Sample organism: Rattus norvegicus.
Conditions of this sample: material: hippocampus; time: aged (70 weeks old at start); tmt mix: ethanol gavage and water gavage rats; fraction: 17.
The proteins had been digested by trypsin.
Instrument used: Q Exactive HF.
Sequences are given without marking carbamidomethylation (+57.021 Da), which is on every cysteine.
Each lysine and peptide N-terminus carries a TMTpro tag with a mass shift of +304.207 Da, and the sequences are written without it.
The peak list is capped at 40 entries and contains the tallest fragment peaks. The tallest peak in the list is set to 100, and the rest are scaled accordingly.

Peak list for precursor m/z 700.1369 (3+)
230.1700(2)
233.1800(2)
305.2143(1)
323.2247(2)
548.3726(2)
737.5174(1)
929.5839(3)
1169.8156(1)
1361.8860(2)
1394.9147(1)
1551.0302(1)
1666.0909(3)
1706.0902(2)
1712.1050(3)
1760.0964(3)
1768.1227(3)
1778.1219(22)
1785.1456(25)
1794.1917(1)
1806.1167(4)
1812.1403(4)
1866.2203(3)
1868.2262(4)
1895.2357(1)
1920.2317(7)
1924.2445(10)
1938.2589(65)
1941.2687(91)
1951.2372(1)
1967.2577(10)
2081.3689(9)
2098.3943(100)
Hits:
#1 KKPQRPK | 90%
Modified residues: only the fixed ones | Elemental formula: C71[13C]28H172N18[15N]8O21 | Error: -0.2 ppm | Backbone bonds with an ion: 3 of 6 | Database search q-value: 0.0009 | Species: Rattus norvegicus | Residues whose order the peaks leave open: P3-R5, P6-K7
Annotation: {"tag ion": 305.2143, "y2": 548.3726, "b1": 737.5174, "y5": 929.5839, "b2": 1169.8156, "y6": 1361.8860, "b5": 1551.0302, "parent": 2098.3943}